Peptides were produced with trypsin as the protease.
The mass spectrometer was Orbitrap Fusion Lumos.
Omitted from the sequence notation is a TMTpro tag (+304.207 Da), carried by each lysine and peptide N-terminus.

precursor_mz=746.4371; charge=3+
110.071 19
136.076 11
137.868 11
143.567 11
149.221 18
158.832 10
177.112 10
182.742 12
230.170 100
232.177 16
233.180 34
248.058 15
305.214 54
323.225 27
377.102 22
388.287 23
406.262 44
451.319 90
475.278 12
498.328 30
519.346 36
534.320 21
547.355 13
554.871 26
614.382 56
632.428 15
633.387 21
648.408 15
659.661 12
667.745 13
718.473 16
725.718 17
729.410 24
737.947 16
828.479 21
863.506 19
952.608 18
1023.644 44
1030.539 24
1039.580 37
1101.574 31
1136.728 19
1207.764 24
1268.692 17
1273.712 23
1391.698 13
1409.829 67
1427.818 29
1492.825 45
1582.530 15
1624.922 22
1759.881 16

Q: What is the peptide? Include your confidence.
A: KSQAIASDVDYK (99%)

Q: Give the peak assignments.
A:
136.08  immonium Y
305.21  tag ion
451.32  y1
614.38  y2
729.41  y3
828.48  y4
952.61  b3
1023.64  b4
1030.54  y6
1101.57  y7
1136.73  b5
1207.76  b6
1409.83  b8

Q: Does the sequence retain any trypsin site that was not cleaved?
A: Cleavage was missed after K1, for a total of 1.

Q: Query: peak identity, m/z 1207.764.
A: m/z: 1207.764 | Ion: b6 | Description: the first 6 residues (KSQAIA), charge 1+